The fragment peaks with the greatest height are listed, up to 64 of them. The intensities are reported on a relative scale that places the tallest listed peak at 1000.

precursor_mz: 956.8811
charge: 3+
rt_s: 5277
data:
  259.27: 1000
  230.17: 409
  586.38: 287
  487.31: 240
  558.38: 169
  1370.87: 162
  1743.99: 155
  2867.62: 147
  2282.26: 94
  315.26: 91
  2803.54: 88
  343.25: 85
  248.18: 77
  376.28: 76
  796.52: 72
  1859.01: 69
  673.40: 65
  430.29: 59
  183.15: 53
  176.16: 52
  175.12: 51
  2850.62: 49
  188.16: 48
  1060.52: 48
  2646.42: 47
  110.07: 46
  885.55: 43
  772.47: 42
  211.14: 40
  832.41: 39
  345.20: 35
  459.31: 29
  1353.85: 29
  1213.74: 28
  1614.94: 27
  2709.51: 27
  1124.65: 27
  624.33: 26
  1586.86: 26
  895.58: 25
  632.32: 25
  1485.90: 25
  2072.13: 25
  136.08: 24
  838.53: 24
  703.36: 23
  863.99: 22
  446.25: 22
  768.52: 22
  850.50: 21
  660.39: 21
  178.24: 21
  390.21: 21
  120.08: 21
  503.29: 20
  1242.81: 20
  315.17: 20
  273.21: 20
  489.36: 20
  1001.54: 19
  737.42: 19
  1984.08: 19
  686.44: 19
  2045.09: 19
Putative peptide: [TMT6plex]-ISGVPIVNN[Deamidated]EEDQK[TMT6plex]LVGIITNR as its M+1 isotope - 0.90
Mods: a TMT 6/10/11-plex tag on the N-terminus, deamidation on N9 and a TMT 6/10/11-plex tag on K14 | Theoretical neutral mass: 2866.6170 Da | Explained intensity: 53% | Backbone bonds with an ion: 18 of 21 | Organism: Bacillus subtilis | Observed mass: 2867.621 Da (M+1 peak) | Residues whose order the peaks leave open: P5-I6, G17-I18, T20-N21
Fragment ions:
- 175.12: y(1)
- 390.21: y(3)
- 503.29: y(4)
- 673.40: y(6)
- 772.47: y(7)
- 885.55: y(8)
- 1242.81: y(9)
- 1370.87: y(10)
- 1485.90: y(11)
- 1614.94: y(12)
- 1743.99: y(13)
- 1859.01: y(14)
- 2072.13: y(16)
- 2282.26: y(18)
- 343.25: b(1)
- 430.29: b(2)
- 487.31: b(3)
- 586.38: b(4)
- 796.52: b(6)
- 895.58: b(7)
- 1124.65: b(9)
- 1353.85: y(10)-NH3
- 315.26: a(1)
- 459.31: a(3)
- 558.38: a(4)
- 768.52: a(6)
- 2867.62: precursor
- 230.17: intact tag

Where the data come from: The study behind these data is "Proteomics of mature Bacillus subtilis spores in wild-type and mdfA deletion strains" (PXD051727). In terms of species, the sample is from Bacillus subtilis PY79. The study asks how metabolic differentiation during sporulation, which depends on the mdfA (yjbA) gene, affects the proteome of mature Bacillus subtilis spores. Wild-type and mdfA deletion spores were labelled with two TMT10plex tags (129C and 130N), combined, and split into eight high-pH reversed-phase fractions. Digestion was done with trypsin. The instrument used was Orbitrap Fusion.